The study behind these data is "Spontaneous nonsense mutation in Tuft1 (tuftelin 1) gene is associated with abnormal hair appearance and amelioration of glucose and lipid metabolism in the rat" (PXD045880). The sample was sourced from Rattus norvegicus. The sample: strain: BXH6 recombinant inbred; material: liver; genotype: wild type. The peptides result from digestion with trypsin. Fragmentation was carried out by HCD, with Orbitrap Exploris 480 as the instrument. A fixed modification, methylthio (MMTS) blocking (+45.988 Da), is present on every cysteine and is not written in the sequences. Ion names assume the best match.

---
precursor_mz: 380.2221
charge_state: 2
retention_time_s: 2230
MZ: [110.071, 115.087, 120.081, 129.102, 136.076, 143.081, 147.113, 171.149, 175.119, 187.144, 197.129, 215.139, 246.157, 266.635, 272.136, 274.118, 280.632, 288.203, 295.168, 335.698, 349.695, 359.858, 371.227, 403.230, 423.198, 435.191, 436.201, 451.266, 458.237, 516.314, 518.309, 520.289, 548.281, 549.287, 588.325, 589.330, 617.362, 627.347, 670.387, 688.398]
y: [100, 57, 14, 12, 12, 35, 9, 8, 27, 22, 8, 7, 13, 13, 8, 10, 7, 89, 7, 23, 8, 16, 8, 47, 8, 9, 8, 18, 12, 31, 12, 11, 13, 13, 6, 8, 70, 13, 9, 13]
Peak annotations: 175.12 y1 | 288.20 y2 | 403.23 y3 | 516.31 y4 | 617.36 y5 | 688.40 y6 | 143.08 b2 | 670.39 y6-H2O | 335.70 y6-H2O^2+ | 115.09 a2 | 187.14 internal TL-CO | 197.13 internal TL-H2O | 215.14 internal TL
Suggested sequence: AATLDLR
Reliability: very high
Chemical formula: C32H58N10O11; Calculated mass: 758.4287 Da; Matched intensity: 54%; Backbone bonds with an ion: 6 of 6; Residues the ladder does not order: none